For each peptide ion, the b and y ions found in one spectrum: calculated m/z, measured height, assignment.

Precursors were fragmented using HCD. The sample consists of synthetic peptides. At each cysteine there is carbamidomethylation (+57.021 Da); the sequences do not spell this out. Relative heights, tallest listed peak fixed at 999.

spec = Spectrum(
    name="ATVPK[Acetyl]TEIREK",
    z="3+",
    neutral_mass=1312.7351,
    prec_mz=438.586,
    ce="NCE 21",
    m_z=np.array([173.092, 473.272, 521.798, 571.332, 621.856, 775.431]),
    RelativeIntensity=np.array([80, 10, 999, 440, 80, 20]),
    label=["b2", "y7²⁺", "y8²⁺", "y9²⁺", "y10²⁺", "y6"]
)

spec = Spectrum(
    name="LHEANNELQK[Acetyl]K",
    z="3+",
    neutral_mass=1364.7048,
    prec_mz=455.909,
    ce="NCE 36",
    m_z=np.array([147.113, 251.150, 283.140, 317.218, 340.162, 380.193, 445.277, 451.230, 558.361, 565.273, 679.316, 687.404, 808.358]),
    RelativeIntensity=np.array([260, 889, 20, 999, 40, 649, 340, 290, 589, 310, 360, 90, 120]),
    label=["y1", "b2", "b5²⁺", "y2", "b6²⁺", "b3", "y3", "b4", "y4", "b5", "b6", "y5", "b7"]
)

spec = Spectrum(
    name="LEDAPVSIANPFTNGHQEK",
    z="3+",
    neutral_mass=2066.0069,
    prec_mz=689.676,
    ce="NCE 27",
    m_z=np.array([147.113, 243.134, 358.161, 404.214, 429.198, 529.257, 541.273, 586.278, 598.294, 621.797, 625.319, 712.337, 721.855, 771.389, 813.385, 819.915, 855.434, 896.437, 912.947, 960.453, 977.469, 1010.515, 1057.506, 1171.549, 1242.586, 1355.684, 1442.702]),
    RelativeIntensity=np.array([20, 260, 300, 30, 110, 100, 10, 60, 30, 60, 10, 70, 230, 70, 90, 999, 160, 30, 490, 40, 120, 20, 350, 140, 140, 30, 50]),
    label=["y1", "b2", "b3", "y3", "b4", "y9²⁺", "y4", "y10²⁺", "y5", "y11²⁺", "b6", "y6", "y13²⁺", "y14²⁺", "y7", "y15²⁺", "y16²⁺", "b17²⁺", "y17²⁺", "y8", "y18²⁺", "b10", "y9", "y10", "y11", "b13", "y13"]
)

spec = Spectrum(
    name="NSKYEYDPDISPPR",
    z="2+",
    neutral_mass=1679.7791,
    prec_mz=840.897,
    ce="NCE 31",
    m_z=np.array([175.119, 202.082, 272.172, 330.177, 369.224, 456.257, 493.241, 569.341, 622.283, 740.359, 781.420, 783.875, 785.346, 896.447, 900.373, 1059.510, 1112.453, 1188.553, 1225.537, 1351.616]),
    RelativeIntensity=np.array([40, 50, 40, 100, 180, 150, 180, 220, 130, 190, 999, 50, 50, 180, 180, 230, 30, 270, 20, 350]),
    label=["y1", "b2", "y2", "b3", "y3", "y4", "b4", "y5", "b5", "y12²⁺", "y7", "y13²⁺", "b6", "y8", "b7", "y9", "b9", "y10", "b10", "y11"]
)

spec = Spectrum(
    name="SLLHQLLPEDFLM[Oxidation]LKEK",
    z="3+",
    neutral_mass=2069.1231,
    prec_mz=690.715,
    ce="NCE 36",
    m_z=np.array([147.113, 201.123, 276.155, 314.207, 404.250, 451.266, 462.765, 516.298, 517.334, 520.278, 579.325, 633.326, 664.370, 692.409, 777.454, 805.493, 924.522, 1039.549, 1146.615, 1168.592, 1265.645]),
    RelativeIntensity=np.array([140, 250, 120, 30, 200, 190, 30, 40, 190, 30, 739, 230, 240, 999, 180, 509, 110, 180, 30, 110, 170]),
    label=["y1", "b2", "y2", "b3", "y3", "b4", "y7²⁺", "b9²⁺", "y4", "y8²⁺", "b5", "y10²⁺", "y5", "b6", "y6", "b7", "y7", "y8", "b10", "y9", "y10"]
)

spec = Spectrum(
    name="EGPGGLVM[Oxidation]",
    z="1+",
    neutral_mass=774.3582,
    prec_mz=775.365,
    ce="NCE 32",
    m_z=np.array([166.053, 265.122, 378.206, 398.167, 435.227, 511.251, 589.301, 610.320, 646.323]),
    RelativeIntensity=np.array([780, 999, 156, 250, 156, 718, 874, 343, 156]),
    label=["y1", "y2", "y3", "b5", "y4", "b6", "y6", "b7", "y7"]
)

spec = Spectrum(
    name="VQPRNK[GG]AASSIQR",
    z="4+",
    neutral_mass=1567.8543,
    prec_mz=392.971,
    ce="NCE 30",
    m_z=np.array([175.119, 208.634, 228.134, 295.666, 303.178, 331.185, 416.262, 422.902, 447.916, 465.588, 503.294, 590.326, 622.845, 661.363, 671.371, 732.400, 735.400]),
    RelativeIntensity=np.array([200, 40, 410, 10, 999, 10, 370, 50, 40, 30, 390, 490, 30, 290, 20, 70, 10]),
    label=["y1", "y3²⁺", "b2", "y5²⁺", "y2", "y6²⁺", "y3", "b11³⁺", "y11³⁺", "b12³⁺", "y4", "y5", "y10²⁺", "y6", "y11²⁺", "y7", "y12²⁺"]
)

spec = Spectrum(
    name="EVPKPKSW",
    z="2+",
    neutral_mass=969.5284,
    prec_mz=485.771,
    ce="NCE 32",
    m_z=np.array([205.097, 229.118, 292.129, 371.716, 420.224, 421.250, 517.277, 645.372, 742.425, 766.446]),
    RelativeIntensity=np.array([80, 120, 100, 669, 50, 20, 999, 120, 629, 20]),
    label=["y1", "b2", "y2", "y6²⁺", "y3", "y7²⁺", "y4", "y5", "y6", "b7"]
)

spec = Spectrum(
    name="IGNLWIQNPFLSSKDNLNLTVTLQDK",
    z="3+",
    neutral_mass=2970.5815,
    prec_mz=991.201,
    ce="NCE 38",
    m_z=np.array([147.113, 171.113, 262.140, 285.156, 390.198, 398.240, 503.282, 584.319, 604.330, 697.403, 703.398, 804.446, 917.530, 939.505, 1031.573, 1144.657, 1258.700, 1373.727, 1588.854, 1675.886]),
    RelativeIntensity=np.array([100, 180, 250, 999, 200, 150, 200, 120, 350, 30, 110, 140, 50, 20, 60, 20, 20, 30, 10, 20]),
    label=["y1", "b2", "y2", "b3", "y3", "b4", "y4", "b5", "y5", "b6", "y6", "y7", "y8", "b8", "y9", "y10", "y11", "y12", "y14", "y15"]
)

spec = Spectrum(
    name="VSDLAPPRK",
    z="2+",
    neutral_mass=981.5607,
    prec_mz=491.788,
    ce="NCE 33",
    m_z=np.array([147.113, 187.108, 249.163, 284.682, 302.135, 341.224, 398.737, 400.267, 415.219, 442.253, 486.256, 497.319, 568.357, 796.468, 883.500]),
    RelativeIntensity=np.array([170, 130, 60, 20, 310, 20, 40, 50, 40, 80, 20, 999, 509, 250, 260]),
    label=["y1", "b2", "y4²⁺", "y5²⁺", "b3", "y6²⁺", "y7²⁺", "y3", "b4", "y8²⁺", "b5", "y4", "y5", "y7", "y8"]
)

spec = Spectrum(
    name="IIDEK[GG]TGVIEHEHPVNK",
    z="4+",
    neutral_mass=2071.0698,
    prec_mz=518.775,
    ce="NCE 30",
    m_z=np.array([147.113, 227.175, 229.142, 261.156, 342.202, 368.193, 401.216, 430.722, 457.277, 471.245, 495.244, 534.618, 551.786, 571.625, 577.632, 594.336, 601.320, 615.974, 629.831, 653.669, 680.354, 723.378, 801.423, 808.407, 856.934, 860.437, 865.945, 923.458, 989.480, 1102.564]),
    RelativeIntensity=np.array([170, 390, 70, 380, 70, 40, 50, 190, 410, 50, 180, 190, 569, 170, 100, 120, 180, 739, 809, 589, 999, 150, 300, 50, 70, 180, 110, 160, 110, 40]),
    label=["y1", "b2", "y4²⁺", "y2", "b3", "y9³⁺", "y10³⁺", "y7²⁺", "y4", "b4", "y8²⁺", "y13³⁺", "y9²⁺", "b14³⁺", "y14³⁺", "y5", "y10²⁺", "y15³⁺", "y11²⁺", "y16³⁺", "y12²⁺", "y6", "y13²⁺", "b13²⁺", "b14²⁺", "y7", "y14²⁺", "y15²⁺", "y8", "y9"]
)

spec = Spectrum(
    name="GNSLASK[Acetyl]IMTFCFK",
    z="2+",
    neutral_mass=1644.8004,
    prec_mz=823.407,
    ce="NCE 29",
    m_z=np.array([147.113, 172.072, 259.104, 294.181, 372.188, 443.225, 454.212, 601.280, 694.359, 700.362, 702.328, 833.368, 946.453, 1116.558, 1203.590, 1274.627, 1387.711, 1474.743]),
    RelativeIntensity=np.array([90, 190, 410, 170, 40, 90, 370, 310, 30, 40, 490, 869, 759, 320, 999, 859, 80, 30]),
    label=["y1", "b2", "b3", "y2", "b4", "b5", "y3", "y4", "y11²⁺", "b7", "y5", "y6", "y7", "y8", "y9", "y10", "y11", "y12"]
)

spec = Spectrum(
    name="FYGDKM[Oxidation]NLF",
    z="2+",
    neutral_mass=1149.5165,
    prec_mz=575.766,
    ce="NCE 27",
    m_z=np.array([166.086, 279.170, 311.139, 368.160, 436.684, 483.187, 493.226, 502.231, 540.249, 668.344, 758.318, 783.371, 840.392, 872.361, 985.445, 1003.455]),
    RelativeIntensity=np.array([310, 80, 360, 40, 210, 40, 150, 90, 20, 60, 40, 50, 999, 529, 200, 190]),
    label=["y1", "y2", "b2", "b3", "b7²⁺", "b4", "b8²⁺", "y8²⁺", "y4", "y5", "b6", "y6", "y7", "b7", "b8", "y8"]
)